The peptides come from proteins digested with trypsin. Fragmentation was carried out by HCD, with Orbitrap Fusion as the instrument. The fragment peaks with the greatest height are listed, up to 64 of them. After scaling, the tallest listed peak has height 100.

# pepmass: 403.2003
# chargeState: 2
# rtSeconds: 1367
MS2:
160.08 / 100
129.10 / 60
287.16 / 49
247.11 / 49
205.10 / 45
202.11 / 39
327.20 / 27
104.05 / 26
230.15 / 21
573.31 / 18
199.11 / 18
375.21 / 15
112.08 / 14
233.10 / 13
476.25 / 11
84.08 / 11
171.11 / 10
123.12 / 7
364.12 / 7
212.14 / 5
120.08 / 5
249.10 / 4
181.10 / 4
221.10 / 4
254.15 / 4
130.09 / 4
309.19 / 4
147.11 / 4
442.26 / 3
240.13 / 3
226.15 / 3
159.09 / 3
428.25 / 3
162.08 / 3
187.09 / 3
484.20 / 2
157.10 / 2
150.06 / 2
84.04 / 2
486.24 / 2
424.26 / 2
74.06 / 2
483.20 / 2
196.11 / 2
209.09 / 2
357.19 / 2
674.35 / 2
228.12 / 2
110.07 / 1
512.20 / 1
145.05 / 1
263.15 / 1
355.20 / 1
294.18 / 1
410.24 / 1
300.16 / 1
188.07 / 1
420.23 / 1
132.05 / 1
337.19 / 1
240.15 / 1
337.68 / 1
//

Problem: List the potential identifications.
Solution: MTPTKPM [very high, 99%]

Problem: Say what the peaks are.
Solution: 74.06 [immonium T] | 84.08 [immonium K-NH3] | 104.05 [immonium M] | 132.05 [y1-H2O+] | 150.06 [y1+] | 205.10 [a2+] | 233.10 [b2+] | 247.11 [y2+] | 287.16 [y5++] | 300.16 [internal TPT] | 309.19 [internal PTK-H2O] | 327.20 [internal PTK] | 337.68 [y6++] | 357.19 [y3-H2O+] | 375.21 [y3+] | 424.26 [internal PTKP] | 428.25 [internal TPTK] | 476.25 [y4+] | 573.31 [y5+] | 674.35 [y6+]

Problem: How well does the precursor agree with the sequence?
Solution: -1.7 ppm, based on a calculated m/z of 403.2010.